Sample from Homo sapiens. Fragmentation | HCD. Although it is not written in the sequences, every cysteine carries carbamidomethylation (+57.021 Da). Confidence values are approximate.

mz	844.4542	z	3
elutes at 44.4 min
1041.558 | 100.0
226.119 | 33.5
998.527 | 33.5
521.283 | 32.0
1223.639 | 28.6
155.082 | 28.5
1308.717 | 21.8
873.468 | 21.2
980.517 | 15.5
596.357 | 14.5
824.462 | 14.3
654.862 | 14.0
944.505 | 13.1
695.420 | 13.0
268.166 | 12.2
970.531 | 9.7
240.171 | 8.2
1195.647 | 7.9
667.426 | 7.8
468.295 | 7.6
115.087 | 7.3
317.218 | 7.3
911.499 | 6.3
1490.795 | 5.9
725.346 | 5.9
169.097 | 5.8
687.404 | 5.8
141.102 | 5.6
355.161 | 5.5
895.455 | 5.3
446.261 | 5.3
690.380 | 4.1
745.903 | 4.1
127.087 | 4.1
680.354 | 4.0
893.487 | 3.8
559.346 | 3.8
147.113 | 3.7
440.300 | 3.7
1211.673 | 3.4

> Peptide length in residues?
24 residues.

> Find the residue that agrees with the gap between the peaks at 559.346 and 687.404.
A gap of 128.058 fits glutamine (Q), residue mass 128.059.

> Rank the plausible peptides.
  RTPIQVESSPQPGLPAGEQLEGLK - very high

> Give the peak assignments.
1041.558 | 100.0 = y(10)+
226.119 | 33.5 = internal-PQ
998.527 | 33.5 = b(9)+
521.283 | 32.0 = y(10)++
1223.639 | 28.6 = b(11)+
155.082 | 28.5 = internal-PG
1308.717 | 21.8 = y(13)+
873.468 | 21.2 = y(8)+
980.517 | 15.5 = b(9)-H2O+
596.357 | 14.5 = b(5)+
824.462 | 14.3 = b(7)+
654.862 | 14.0 = y(13)++
944.505 | 13.1 = y(9)+
695.420 | 13.0 = b(6)+
268.166 | 12.2 = internal-PGL
970.531 | 9.7 = a(9)+
240.171 | 8.2 = unassigned
1195.647 | 7.9 = a(11)+
667.426 | 7.8 = a(6)+
468.295 | 7.6 = b(4)+
115.087 | 7.3 = unassigned
317.218 | 7.3 = y(3)+
911.499 | 6.3 = b(8)+
1490.795 | 5.9 = b(14)+
725.346 | 5.9 = unassigned
169.097 | 5.8 = internal-PA
687.404 | 5.8 = y(6)+
141.102 | 5.6 = internal-PA-CO
355.161 | 5.5 = internal-PAGE
895.455 | 5.3 = unassigned
446.261 | 5.3 = y(4)+
690.380 | 4.1 = unassigned
745.903 | 4.1 = b(14)++
127.087 | 4.1 = internal-PG-CO
680.354 | 4.0 = b(13)-H2O++
893.487 | 3.8 = b(8)-H2O+
559.346 | 3.8 = y(5)+
147.113 | 3.7 = y(1)+
440.300 | 3.7 = a(4)+
1211.673 | 3.4 = y(12)+

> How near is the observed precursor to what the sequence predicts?
By calculation the m/z is 844.4536, which means an error of +0.7 ppm.

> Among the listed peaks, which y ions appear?
y1, y3, y4, y5, y6, y8, y9, y10, y12 and y13.